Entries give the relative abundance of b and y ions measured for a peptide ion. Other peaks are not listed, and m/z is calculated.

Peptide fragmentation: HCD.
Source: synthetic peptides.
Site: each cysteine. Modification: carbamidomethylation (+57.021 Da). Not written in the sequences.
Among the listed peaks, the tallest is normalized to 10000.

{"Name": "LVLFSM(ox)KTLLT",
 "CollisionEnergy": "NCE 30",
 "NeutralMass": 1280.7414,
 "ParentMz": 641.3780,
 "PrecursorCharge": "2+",
 "mass_to_charge": [120.066, 213.160, 233.150, 326.244, 405.225, 468.765, 478.760, 525.307, 535.302, 575.376, 707.380, 722.412, 809.444, 835.475, 936.522, 956.512, 1049.606, 1069.596],
 "abundance": [1801, 10000, 1200, 2700, 500, 800, 600, 400, 500, 600, 400, 600, 3000, 400, 1700, 2500, 2400, 2000],
 "ion": ["y1", "b2", "y2", "b3", "y7 2+", "b8 2+", "y8 2+", "b9 2+", "y9 2+", "y5", "b6", "y6", "y7", "b7", "b8", "y8", "b9", "y9"]}

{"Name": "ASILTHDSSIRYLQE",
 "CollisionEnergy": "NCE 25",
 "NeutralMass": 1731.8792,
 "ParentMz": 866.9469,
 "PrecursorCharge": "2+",
 "mass_to_charge": [148.060, 159.076, 272.160, 276.119, 385.245, 389.203, 486.292, 552.266, 591.317, 623.351, 624.304, 672.849, 674.828, 708.367, 729.391, 731.370, 738.378, 787.912, 793.420, 821.452, 825.410, 831.428, 908.484, 912.442, 995.516, 1025.526, 1110.543, 1181.627, 1247.601, 1344.691, 1348.649, 1457.775, 1461.733],
 "abundance": [200, 200, 2500, 2100, 1500, 500, 1500, 500, 400, 1400, 4199, 1400, 5000, 2100, 4199, 3999, 2300, 2400, 10000, 800, 800, 1100, 1000, 300, 3000, 500, 3999, 500, 4700, 400, 3899, 1000, 800],
 "ion": ["y1", "b2", "b3", "y2", "b4", "y3", "b5", "y4", "b11 2+", "b6", "y10 2+", "b12 2+", "y11 2+", "y5", "b13 2+", "y12 2+", "b7", "y13 2+", "b14 2+", "y6", "b8", "y14 2+", "y7", "b9", "y8", "b10", "y9", "b11", "y10", "b12", "y11", "b13", "y12"]}

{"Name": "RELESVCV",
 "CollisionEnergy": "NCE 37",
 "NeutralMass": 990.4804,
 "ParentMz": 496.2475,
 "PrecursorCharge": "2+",
 "mass_to_charge": [118.086, 278.117, 286.151, 308.158, 399.235, 528.278, 615.310, 714.378, 874.409],
 "abundance": [2300, 4800, 300, 200, 700, 2900, 10000, 6001, 1000],
 "ion": ["y1", "y2", "b2", "b5 2+", "b3", "b4", "b5", "b6", "b7"]}

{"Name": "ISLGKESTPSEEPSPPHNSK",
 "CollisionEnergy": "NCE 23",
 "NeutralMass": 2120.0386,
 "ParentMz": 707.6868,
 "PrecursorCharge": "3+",
 "mass_to_charge": [201.123, 234.145, 340.180, 348.188, 432.222, 485.247, 496.743, 499.324, 561.265, 565.290, 582.299, 628.366, 629.812, 653.307, 678.338, 679.352, 703.831, 715.398, 721.854, 747.347, 766.384, 811.868, 816.446, 863.437, 887.436, 904.427, 944.458, 960.969, 987.974, 992.480, 1000.531, 1004.485, 1129.573, 1258.616, 1442.701],
 "abundance": [1100, 600, 1801, 700, 10000, 300, 900, 300, 400, 1200, 400, 300, 4600, 2100, 400, 3899, 400, 400, 1000, 300, 1200, 400, 2300, 8701, 700, 1000, 800, 900, 300, 600, 600, 900, 1200, 2900, 100],
 "ion": ["b2", "y2", "y6 2+", "y3", "y8 2+", "y4", "y9 2+", "b5", "y10 2+", "b11 2+", "y5", "b6", "b12 2+", "y12 2+", "b13 2+", "y6", "y13 2+", "b7", "b14 2+", "y14 2+", "y7", "y15 2+", "b8", "y8", "b17 2+", "y17 2+", "b18 2+", "y18 2+", "b19 2+", "y9", "b10", "y19 2+", "b11", "b12", "b14"]}

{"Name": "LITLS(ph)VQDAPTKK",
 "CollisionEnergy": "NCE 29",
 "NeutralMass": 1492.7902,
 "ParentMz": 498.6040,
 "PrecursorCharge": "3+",
 "mass_to_charge": [147.113, 227.175, 237.158, 272.676, 275.208, 328.223, 376.255, 394.219, 473.308, 527.252, 544.345, 634.318, 659.372, 690.860, 787.431, 886.499, 1053.498],
 "abundance": [3899, 10000, 1200, 1400, 1700, 900, 800, 1100, 8398, 2000, 6099, 9199, 8701, 3101, 7700, 2400, 3501],
 "ion": ["y1", "b2", "y4 2+", "y5 2+", "y2", "b3", "y3", "y7 2+", "y4", "y9 2+", "y5", "y11 2+", "y6", "y12 2+", "y7", "y8", "y9"]}

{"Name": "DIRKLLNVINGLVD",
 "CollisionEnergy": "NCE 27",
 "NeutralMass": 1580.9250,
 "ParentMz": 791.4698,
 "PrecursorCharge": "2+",
 "mass_to_charge": [233.113, 385.219, 476.801, 517.262, 533.343, 590.364, 618.875, 626.398, 630.346, 675.417, 724.951, 733.956, 739.482, 853.525, 952.594, 1065.678, 1179.721, 1236.742, 1349.826],
 "abundance": [3076, 769, 769, 769, 1538, 1538, 7690, 1538, 769, 10000, 10000, 3076, 1538, 1538, 3076, 5386, 1538, 1538, 2307],
 "ion": ["y2", "b3", "b8 2+", "y5", "b9 2+", "b10 2+", "b11 2+", "b5", "y6", "b12 2+", "b13 2+", "y13 2+", "b6", "b7", "b8", "b9", "b10", "b11", "b12"]}

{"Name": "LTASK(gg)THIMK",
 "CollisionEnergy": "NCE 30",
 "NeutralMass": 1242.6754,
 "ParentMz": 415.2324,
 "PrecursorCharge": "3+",
 "mass_to_charge": [147.113, 215.139, 278.153, 373.208, 391.237, 427.230, 436.245, 479.761, 515.279, 528.296, 565.803, 629.344, 853.453, 871.482, 958.514, 1029.551],
 "abundance": [9102, 3601, 8398, 500, 3101, 700, 2800, 10000, 8398, 3501, 6099, 6802, 1500, 2300, 5000, 600],
 "ion": ["y1", "b2", "y2", "b4", "y3", "b7 2+", "y6 2+", "y7 2+", "y8 2+", "y4", "y9 2+", "y5", "b7", "y6", "y7", "y8"]}

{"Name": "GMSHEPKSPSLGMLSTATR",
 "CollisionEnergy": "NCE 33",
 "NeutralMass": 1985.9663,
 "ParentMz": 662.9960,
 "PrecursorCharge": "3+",
 "mass_to_charge": [175.119, 189.069, 276.101, 276.167, 347.204, 384.179, 413.160, 427.695, 448.251, 476.221, 519.737, 535.283, 542.203, 567.303, 576.279, 604.790, 610.819, 639.255, 648.367, 670.310, 723.393, 726.852, 767.350, 779.408, 836.429, 854.383, 856.411, 899.959, 949.514, 1036.546, 1133.598, 1151.551, 1208.573, 1220.630, 1339.613, 1445.778],
 "abundance": [1000, 700, 100, 200, 500, 200, 1000, 400, 1801, 500, 400, 7300, 5098, 1300, 800, 700, 200, 300, 6099, 1000, 1200, 300, 600, 2900, 10000, 900, 200, 300, 2100, 1801, 1700, 100, 300, 700, 200, 300],
 "ion": ["y1", "b2", "b3", "y2", "y3", "b7 2+", "b4", "b8 2+", "y4", "b9 2+", "b10 2+", "y5", "b5", "y11 2+", "b11 2+", "b12 2+", "y12 2+", "b6", "y6", "b13 2+", "y14 2+", "b14 2+", "b7", "y7", "y8", "b8", "b17 2+", "y17 2+", "y9", "y10", "y11", "b11", "b12", "y12", "b13", "y14"]}

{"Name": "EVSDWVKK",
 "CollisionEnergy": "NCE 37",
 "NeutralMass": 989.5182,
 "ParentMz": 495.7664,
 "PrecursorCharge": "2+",
 "mass_to_charge": [147.113, 229.118, 275.208, 280.681, 338.195, 374.276, 381.711, 431.245, 560.355, 675.382, 762.414, 844.420, 861.483],
 "abundance": [4600, 1400, 10000, 500, 600, 3301, 1400, 100, 4399, 2100, 7002, 300, 400],
 "ion": ["y1", "b2", "y2", "y4 2+", "y5 2+", "y3", "y6 2+", "y7 2+", "y4", "y5", "y6", "b7", "y7"]}

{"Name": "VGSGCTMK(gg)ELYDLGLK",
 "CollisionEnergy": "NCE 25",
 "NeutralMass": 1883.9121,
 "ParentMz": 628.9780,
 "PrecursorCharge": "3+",
 "mass_to_charge": [147.113, 157.097, 244.129, 260.197, 301.151, 317.218, 354.700, 430.302, 461.181, 468.207, 532.729, 545.329, 562.229, 589.271, 596.832, 662.352, 693.269, 708.393, 712.876, 728.316, 792.892, 864.918, 893.429, 935.407, 950.519, 1064.450, 1192.657, 1323.698, 1424.745],
 "abundance": [600, 1500, 300, 200, 100, 800, 100, 1200, 400, 200, 400, 1500, 200, 500, 1700, 700, 700, 5498, 600, 200, 500, 4600, 10000, 300, 3000, 600, 500, 300, 200],
 "ion": ["y1", "b2", "b3", "y2", "b4", "y3", "y6 2+", "y4", "b5", "b8 2+", "b9 2+", "y5", "b6", "b10 2+", "y9 2+", "y10 2+", "b7", "y6", "y11 2+", "b12 2+", "y12 2+", "y14 2+", "y15 2+", "b8", "y8", "b9", "y9", "y10", "y11"]}

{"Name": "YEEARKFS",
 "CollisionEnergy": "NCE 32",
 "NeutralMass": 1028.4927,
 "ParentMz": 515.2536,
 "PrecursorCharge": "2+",
 "mass_to_charge": [106.050, 253.118, 293.113, 369.201, 433.722, 462.732, 608.352, 737.394, 777.389, 866.437],
 "abundance": [200, 500, 3000, 600, 1400, 3201, 3101, 10000, 2300, 6201],
 "ion": ["y1", "y2", "b2", "y6 2+", "y7 2+", "b7 2+", "y5", "y6", "b6", "y7"]}

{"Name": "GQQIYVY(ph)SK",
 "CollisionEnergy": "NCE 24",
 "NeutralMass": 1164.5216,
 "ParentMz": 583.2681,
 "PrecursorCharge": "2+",
 "mass_to_charge": [186.087, 234.145, 314.146, 370.157, 427.230, 477.174, 490.728, 554.757, 576.243, 590.293, 689.362, 739.306, 852.390, 932.391, 980.449],
 "abundance": [3501, 500, 4700, 500, 1899, 2500, 1899, 100, 2600, 500, 400, 10000, 4900, 100, 1300],
 "ion": ["b2", "y2", "b3", "y5 2+", "b4", "y3", "y7 2+", "y8 2+", "y4", "b5", "b6", "y5", "y6", "b7", "y7"]}

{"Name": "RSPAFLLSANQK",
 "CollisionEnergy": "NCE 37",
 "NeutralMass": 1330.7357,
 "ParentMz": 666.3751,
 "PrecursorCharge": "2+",
 "mass_to_charge": [147.113, 244.140, 275.171, 336.695, 389.214, 393.237, 412.230, 436.753, 460.251, 529.293, 547.283, 559.299, 593.322, 660.367, 672.383, 773.452, 785.467, 872.499, 920.520, 943.536, 991.557, 1057.579, 1088.610, 1175.642, 1185.637],
 "abundance": [3000, 1400, 1600, 1801, 2000, 700, 1600, 900, 900, 200, 1700, 6899, 300, 800, 10000, 600, 4800, 3401, 400, 4600, 200, 5898, 400, 200, 1100],
 "ion": ["y1", "b2", "y2", "b6 2+", "y3", "b7 2+", "b4", "b8 2+", "y4", "b10 2+", "y5", "b5", "b11 2+", "y6", "b6", "y7", "b7", "b8", "y8", "b9", "y9", "b10", "y10", "y11", "b11"]}

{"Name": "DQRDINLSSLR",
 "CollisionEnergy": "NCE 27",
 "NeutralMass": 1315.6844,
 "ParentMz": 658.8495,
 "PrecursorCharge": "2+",
 "mass_to_charge": [175.119, 462.267, 515.221, 601.336, 689.394, 802.478, 917.505, 1142.580],
 "abundance": [300, 100, 200, 10000, 100, 200, 200, 100],
 "ion": ["y1", "y4", "b4", "y10 2+", "y6", "y7", "y8", "b10"]}